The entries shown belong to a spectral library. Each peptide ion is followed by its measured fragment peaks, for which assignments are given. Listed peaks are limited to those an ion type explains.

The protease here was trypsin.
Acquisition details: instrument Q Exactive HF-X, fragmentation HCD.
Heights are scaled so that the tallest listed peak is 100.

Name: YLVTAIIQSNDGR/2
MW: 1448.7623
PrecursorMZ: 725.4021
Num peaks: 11
136.078 46 imm. Y
232.143 30 y2
249.163 84 a2
277.159 100 b2
358.218 90 b3-H2O
676.310 46 y6
789.397 76 y7
902.481 57 y8
973.518 37 y9
1074.572 78 y10
1173.640 49 y11
How sure: 99%

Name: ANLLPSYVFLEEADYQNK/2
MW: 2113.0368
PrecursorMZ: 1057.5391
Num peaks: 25
120.083 4 imm. F
129.104 4 y1-H2O
147.115 4 y1
169.063 4 b2-NH3
186.090 58 b2
228.138 8 NL internal
261.160 4 y2
271.180 11 a3
299.176 100 b3
330.150 4 PSY-H2O internal
348.160 7 PSY internal
384.266 7 a4
412.263 10 b4
447.230 7 PSYV internal
552.284 7 y4
594.302 4 PSYVF internal
667.311 5 y5
738.352 6 y6
851.913 9 y14++
867.397 7 y7
996.437 10 y8
1109.528 9 y9
1256.597 13 y10
1355.668 7 y11
1702.819 39 y14
How sure: 99%

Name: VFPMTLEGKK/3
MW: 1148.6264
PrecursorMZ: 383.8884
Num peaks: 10
120.083 100 imm. F
129.104 29 y1-H2O
130.088 11 y1-NH3
147.115 29 y1
219.152 75 a2
247.148 23 b2
332.234 7 y3
452.259 13 y8++
675.413 14 y6
806.451 7 y7
How sure: 99%

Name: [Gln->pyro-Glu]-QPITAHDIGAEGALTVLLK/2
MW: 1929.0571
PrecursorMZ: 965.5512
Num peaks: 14
129.104 66 y1-H2O
147.115 55 y1
260.200 69 y2
373.286 78 y3
405.220 51 b4-H2O
587.288 54 b12++
622.808 70 b13++
718.919 57 y14++
720.870 100 b15-H2O++
729.876 56 b15++
746.357 89 b7
770.405 82 b16-H2O++
859.442 72 b8
1071.656 79 y11
How sure: 99%